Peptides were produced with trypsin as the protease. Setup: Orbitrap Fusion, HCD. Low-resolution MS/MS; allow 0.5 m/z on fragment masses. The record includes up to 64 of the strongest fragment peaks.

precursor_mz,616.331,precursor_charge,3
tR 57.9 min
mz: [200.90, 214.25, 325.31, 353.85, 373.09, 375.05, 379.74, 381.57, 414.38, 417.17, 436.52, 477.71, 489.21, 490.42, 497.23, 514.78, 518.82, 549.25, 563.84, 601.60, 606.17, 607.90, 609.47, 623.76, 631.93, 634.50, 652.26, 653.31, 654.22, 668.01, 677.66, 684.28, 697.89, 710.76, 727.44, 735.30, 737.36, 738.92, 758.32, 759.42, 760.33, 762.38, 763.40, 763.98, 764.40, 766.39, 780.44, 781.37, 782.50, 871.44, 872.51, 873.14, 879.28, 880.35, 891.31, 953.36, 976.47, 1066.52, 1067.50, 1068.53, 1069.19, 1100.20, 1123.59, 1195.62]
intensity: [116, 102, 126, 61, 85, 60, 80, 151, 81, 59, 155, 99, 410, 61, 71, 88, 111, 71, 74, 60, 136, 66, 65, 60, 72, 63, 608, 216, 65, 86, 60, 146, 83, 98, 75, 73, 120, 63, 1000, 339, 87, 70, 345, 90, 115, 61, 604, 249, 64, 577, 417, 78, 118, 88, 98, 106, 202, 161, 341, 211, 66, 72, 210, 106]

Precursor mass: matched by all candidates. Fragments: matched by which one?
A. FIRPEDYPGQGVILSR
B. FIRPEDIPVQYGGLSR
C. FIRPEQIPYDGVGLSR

Choice B (FIRPEDIPVQYGGLSR). Tally of matched b and y ions: 6 for A, 15 for B and 4 for C.

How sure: high, 99%
Fragment matches:
y(3) 375.05
b(6) 2+ 379.74
b(3) 417.17
b(7) 2+ 436.52
y(5) 489.21
b(4)-NH3 497.23
y(6) 652.26
y(6) M+1 653.31
b(13) 2+ 737.36
b(6) 758.32
b(6) M+1 759.42
y(7)-H2O 762.38
y(7) 780.44
y(7) M+1 781.37
b(7) 871.44
y(8) 879.28
y(9) 976.47
b(9) 1067.50
b(9) M+1 1068.53
b(10) 1195.62